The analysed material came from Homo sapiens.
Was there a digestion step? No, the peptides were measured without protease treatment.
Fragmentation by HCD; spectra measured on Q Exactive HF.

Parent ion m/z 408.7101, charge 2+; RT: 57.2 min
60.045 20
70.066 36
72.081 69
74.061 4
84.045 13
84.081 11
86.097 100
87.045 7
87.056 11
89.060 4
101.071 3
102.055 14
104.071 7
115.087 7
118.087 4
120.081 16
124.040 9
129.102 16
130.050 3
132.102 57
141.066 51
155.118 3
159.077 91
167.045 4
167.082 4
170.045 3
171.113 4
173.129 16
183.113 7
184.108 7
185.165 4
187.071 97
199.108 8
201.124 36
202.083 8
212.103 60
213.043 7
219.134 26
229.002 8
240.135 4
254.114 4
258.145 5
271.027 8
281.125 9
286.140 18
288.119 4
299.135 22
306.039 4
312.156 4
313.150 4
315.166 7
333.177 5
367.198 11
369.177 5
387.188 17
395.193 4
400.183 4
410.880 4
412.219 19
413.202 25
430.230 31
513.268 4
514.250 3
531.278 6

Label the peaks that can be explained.
132.102 is y_1, 219.134 is y_2, 333.177 is y_3, 430.230 is y_4, 531.278 is y_5, 187.071 is b_2, 286.140 is b_3, 387.188 is b_4, 201.124 is y_2-18, 315.166 is y_3-18, 412.219 is y_4-18, 413.202 is y_4-17, 513.268 is y_5-18, 514.250 is y_5-17, 369.177 is b_4-18, 159.077 is a_2, 258.145 is a_3, 171.113 is int. TP-28, 184.108 is int. PN-28, 199.108 is int. TP, 202.083 is int. NS, 212.103 is int. PN, 281.125 is int. PNS-18, 299.135 is int. PNS, 313.150 is int. TPN, 400.183 is int. TPNS, 60.045 is immonium S, 70.066 is immonium P, 72.081 is immonium V, 74.061 is immonium T, 84.045 is immonium E-18, 86.097 is immonium L/I, 87.056 is immonium N, 102.055 is immonium E

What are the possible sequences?
* GEVTPNSL (0.99)

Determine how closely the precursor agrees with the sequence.
Using the theoretical m/z of 408.7085, one obtains an error of +3.9 ppm.

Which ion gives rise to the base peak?
That peak, m/z 86.097, is immonium L/I: the immonium ion of leucine or isoleucine.

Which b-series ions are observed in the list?
b2, b3 and b4.

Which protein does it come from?
Ankyrin repeat and KH domain-containing protein 1 (ANKHD1, Q8IWZ3), residues 1650 to 1657.